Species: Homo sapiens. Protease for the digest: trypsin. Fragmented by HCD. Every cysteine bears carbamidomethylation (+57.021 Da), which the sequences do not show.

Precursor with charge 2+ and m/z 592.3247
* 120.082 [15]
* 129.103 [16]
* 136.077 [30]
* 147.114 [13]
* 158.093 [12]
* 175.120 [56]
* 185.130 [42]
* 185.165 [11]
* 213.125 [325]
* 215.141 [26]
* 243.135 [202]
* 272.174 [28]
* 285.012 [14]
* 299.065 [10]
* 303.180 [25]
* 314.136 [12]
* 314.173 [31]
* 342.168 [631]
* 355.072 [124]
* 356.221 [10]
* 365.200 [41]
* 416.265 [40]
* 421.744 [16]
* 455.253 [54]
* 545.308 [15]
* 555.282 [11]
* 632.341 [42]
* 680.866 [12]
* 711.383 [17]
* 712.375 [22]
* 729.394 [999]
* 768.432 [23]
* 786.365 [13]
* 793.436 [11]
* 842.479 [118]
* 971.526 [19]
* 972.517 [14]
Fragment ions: 175.120 -> y1; 303.180 -> y2; 416.265 -> y3; 545.308 -> y4; 632.341 -> y5; 729.394 -> y6; 365.200 -> y6++; 842.479 -> y7; 421.744 -> y7++; 971.526 -> y8; 213.125 -> b2; 342.168 -> b3; 455.253 -> b4; 158.093 -> y1-NH3; 711.383 -> y6-H2O; 185.130 -> a2; 314.173 -> a3; 215.141 -> int LE-CO; 243.135 -> int LE; 314.136 -> int PSE; 356.221 -> int LEL; 555.282 -> int PSEIQ
Top candidate: [Acetyl]-GLELPSEIQR
Match probability: 99%
Calculated monoisotopic mass: 1182.6245 Da; Error: +8.8 ppm; Explained intensity: 88%; Bonds covered: 8 of 9; Organism: Homo sapiens; Residues the ladder does not order: G1-L2